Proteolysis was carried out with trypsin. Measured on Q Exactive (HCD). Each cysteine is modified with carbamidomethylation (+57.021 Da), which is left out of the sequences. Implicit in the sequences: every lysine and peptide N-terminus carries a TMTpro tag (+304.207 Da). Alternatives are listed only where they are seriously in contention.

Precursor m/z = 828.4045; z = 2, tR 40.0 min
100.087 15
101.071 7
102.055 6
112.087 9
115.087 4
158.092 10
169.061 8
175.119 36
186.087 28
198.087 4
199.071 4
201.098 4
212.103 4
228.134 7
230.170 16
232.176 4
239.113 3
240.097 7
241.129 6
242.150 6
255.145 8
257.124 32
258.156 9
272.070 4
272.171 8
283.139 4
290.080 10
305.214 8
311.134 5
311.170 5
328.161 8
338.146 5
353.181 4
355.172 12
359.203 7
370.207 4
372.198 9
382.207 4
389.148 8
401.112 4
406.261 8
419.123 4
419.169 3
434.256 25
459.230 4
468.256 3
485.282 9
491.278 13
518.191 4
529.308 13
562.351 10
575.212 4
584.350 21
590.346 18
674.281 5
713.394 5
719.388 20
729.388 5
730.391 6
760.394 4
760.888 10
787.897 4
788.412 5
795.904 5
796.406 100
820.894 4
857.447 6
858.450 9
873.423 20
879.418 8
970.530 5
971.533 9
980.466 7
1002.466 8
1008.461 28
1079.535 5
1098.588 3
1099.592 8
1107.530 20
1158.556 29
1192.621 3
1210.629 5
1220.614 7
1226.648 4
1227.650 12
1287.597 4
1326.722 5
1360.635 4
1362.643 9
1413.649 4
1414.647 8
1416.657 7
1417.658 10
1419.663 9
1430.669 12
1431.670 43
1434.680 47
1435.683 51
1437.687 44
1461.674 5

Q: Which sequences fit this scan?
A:
* EGVECEVINM(ox)R [firm]

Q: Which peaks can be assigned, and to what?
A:
precursor-CH4SO²⁺	796.406
y1	175.119
y10-CH4SO	1158.556
b6	1008.461
b1	434.256
y5-CH4SO	584.350
b4	719.388
y7-CH4SO	873.423
b7	1107.530
b3	590.346
b2	491.278
y1-NH3	158.092
a3	562.351
y2-CH4SO	258.156
y4-CH4SO	485.282
R-NH3 immonium	112.087
y3-CH4SO	372.198
a1	406.261
b5	879.418
whole tag	305.214
y8-CH4SO	1002.466
b8	1220.614
a6	980.466
E immonium	102.055
a7	1079.535
y6-CH4SO	713.394
a8	1192.621
y3-NH3	419.169

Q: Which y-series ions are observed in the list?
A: y1.

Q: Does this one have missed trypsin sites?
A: None present.

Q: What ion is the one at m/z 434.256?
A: The m/z 434.256 peak is b1, meaning the first residue (E), charge 1+.

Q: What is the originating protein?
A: Pyruvate dehydrogenase E1 component subunit beta, mitochondrial (PDHB, P11177), residues 259 to 269.